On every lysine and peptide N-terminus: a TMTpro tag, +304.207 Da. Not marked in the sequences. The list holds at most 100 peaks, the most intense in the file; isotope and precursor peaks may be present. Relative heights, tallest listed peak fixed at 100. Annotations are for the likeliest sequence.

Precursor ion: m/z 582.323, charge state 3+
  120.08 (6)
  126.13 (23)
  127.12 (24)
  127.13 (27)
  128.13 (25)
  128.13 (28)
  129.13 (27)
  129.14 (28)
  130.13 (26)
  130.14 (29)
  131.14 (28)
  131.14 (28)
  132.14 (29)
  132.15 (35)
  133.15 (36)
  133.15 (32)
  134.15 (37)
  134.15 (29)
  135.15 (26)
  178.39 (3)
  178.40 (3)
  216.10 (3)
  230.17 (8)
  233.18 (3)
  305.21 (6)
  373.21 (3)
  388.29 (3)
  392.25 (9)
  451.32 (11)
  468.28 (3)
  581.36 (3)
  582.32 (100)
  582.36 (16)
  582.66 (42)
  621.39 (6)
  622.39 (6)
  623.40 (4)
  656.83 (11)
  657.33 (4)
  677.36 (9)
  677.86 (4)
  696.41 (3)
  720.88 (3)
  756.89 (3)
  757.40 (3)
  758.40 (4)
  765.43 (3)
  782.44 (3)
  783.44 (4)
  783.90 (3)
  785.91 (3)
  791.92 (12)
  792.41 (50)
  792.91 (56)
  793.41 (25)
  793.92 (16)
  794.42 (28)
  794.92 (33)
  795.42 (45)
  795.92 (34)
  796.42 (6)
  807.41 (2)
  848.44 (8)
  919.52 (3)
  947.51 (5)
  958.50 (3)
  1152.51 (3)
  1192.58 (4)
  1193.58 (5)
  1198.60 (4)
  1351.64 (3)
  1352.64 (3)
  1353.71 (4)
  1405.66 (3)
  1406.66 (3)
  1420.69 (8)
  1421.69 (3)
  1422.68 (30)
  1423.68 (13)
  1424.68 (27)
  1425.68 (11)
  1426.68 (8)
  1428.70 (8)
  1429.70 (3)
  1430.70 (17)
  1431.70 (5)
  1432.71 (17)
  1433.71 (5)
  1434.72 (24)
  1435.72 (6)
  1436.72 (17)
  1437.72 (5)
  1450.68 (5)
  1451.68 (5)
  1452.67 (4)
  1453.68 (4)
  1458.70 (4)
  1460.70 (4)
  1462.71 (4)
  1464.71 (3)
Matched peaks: no ion series assigned
Top hit: no peptide assigned

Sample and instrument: The sample was prepared from Saccharomyces cerevisiae. Protease used: trypsin. The fragments were produced by HCD.